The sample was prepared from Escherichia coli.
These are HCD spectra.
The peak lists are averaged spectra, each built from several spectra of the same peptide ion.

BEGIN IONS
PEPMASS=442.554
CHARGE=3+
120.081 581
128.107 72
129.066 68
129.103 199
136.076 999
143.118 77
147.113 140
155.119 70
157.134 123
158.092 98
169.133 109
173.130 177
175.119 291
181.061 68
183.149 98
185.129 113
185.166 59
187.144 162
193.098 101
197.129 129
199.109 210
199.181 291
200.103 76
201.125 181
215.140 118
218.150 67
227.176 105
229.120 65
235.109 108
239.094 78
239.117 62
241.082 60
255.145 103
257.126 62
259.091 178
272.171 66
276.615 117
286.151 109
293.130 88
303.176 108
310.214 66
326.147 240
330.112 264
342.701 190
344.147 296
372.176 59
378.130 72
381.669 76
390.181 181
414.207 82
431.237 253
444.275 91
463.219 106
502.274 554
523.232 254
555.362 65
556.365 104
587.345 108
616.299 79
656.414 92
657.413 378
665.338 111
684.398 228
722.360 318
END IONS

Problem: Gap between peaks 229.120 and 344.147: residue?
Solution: A difference of 115.027 is observed; it matches aspartate (D), residue mass 115.027.

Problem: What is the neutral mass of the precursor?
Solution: 1324.640 Da, where the mass equals 3 times (m/z − 1.00728).

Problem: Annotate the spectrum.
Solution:
mz,ion
175.12,y1+
303.18,y2+
431.24,y3+
502.27,y4+
665.34,y5+
722.36,y6+
229.12,b2+
344.15,b3+
158.09,y1-NH3+
286.15,y2-NH3+
414.21,y3-NH3+
201.13,a2+
200.10,internal-AQ
235.11,internal-YA
257.13,internal-QQ
378.13,internal-DDF
120.08,immonium F
136.08,immonium Y

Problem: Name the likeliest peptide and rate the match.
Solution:
* IDDFIGYAQQR: 99%

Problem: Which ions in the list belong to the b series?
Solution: b2 and b3.

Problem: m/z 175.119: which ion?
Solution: m/z 175.119 is y1+: the last residue (R), charge 1+.

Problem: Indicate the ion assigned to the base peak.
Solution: That's immonium Y at m/z 136.076, in other words the immonium ion of tyrosine.

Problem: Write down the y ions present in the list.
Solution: y1, y2, y3, y4, y5 and y6.